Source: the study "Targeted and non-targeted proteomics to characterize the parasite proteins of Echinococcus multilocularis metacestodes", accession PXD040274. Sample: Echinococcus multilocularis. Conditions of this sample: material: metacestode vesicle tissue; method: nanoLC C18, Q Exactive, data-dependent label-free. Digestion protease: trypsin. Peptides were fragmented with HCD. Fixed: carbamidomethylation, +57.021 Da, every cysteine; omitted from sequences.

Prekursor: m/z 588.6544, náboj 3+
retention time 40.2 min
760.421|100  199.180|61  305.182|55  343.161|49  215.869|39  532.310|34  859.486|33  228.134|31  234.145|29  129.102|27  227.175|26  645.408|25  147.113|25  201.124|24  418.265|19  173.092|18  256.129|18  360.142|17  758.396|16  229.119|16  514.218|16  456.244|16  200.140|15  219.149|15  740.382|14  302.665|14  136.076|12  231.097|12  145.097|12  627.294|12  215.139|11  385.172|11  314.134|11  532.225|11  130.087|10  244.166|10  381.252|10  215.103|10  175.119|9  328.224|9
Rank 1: IITATEEFVDINIASK - 99%
Modifications: none
Error: +3.4 ppm
Cleavages seen: 10 of 15
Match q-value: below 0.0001
Observed mass: 1762.941 Da
Stretches of unproven order: A4-E7, D10-I11
Interpreted peaks: 147.11 y1 +K | 234.15 y2 +S | 305.18 y3 +A | 418.27 y4 +I | 532.31 y5 +N | 760.42 y7 +DI | 859.49 y8 +V | 227.18 b2 +II | 328.22 b3 +T | 758.40 b7 | 129.10 y1-H2O | 130.09 y1-NH3 | 201.12 y4-NH3++ | 381.25 b4-H2O | 740.38 b7-H2O | 199.18 a2 | 145.10 internal TA-CO | 173.09 internal TA | 200.14 internal IN-CO | 215.10 internal VD | 215.14 internal IT | 228.13 internal IN | 229.12 internal DI | 231.10 internal TE | 343.16 internal DIN | 360.14 internal TEE | 456.24 internal DINI